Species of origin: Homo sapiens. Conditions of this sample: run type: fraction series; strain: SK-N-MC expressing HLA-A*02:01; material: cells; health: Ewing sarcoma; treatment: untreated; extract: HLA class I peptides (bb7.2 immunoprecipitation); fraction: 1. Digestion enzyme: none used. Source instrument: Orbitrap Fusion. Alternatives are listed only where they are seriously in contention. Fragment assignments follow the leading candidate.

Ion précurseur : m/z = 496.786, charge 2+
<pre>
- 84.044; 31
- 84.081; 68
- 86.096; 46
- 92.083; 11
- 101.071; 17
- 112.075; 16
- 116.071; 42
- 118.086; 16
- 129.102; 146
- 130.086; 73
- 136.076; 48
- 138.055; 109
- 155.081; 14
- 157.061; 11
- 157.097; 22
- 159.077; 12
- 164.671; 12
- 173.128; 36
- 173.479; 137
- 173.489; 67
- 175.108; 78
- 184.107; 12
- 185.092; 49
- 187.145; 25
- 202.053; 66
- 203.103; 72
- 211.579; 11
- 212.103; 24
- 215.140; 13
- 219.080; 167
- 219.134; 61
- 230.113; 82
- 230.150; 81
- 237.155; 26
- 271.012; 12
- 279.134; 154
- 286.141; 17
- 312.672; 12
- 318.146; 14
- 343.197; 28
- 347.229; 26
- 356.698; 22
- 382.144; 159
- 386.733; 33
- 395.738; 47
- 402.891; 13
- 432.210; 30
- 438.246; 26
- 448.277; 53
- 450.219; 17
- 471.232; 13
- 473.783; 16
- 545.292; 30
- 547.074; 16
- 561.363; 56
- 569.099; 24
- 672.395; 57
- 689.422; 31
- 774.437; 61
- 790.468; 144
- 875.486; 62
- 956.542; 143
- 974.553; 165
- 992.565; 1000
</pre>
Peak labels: 118.086 = y1 +V, 219.134 = y2 +T, 347.229 = y3 +K, 448.277 = y4 +T, 561.363 = y5 +I, 689.422 = y6 +Q, 790.468 = y7 +T, 395.738 = y7^2, 203.103 = b2 +TT, 432.210 = b4 +TQ, 545.292 = b5 +I, 774.437 = b7 +TK, 875.486 = b8 +T, 438.246 = b8^2, 672.395 = y6-NH3, 386.733 = y7-H2O^2, 185.092 = b2-H2O, 286.141 = b3-H2O, 175.108 = a2, 992.565 = parent, 343.197 = internal TQI, 84.044 = imm. Q-NH3, 84.081 = imm. K-NH3, 86.096 = imm. L/I, 101.071 = imm. Q
Best match: TTTQITKTV (0.99)
Modified residues: none; Chemical formula: C42H77N11O16; Theoretical neutral mass: 991.5550 Da; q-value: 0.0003; Source protein: Protein 4.1 (EPB41, P11171); Residues: 799-807; Organism: Homo sapiens; Precursor neutral mass: 991.557 Da; Order taken from the database: none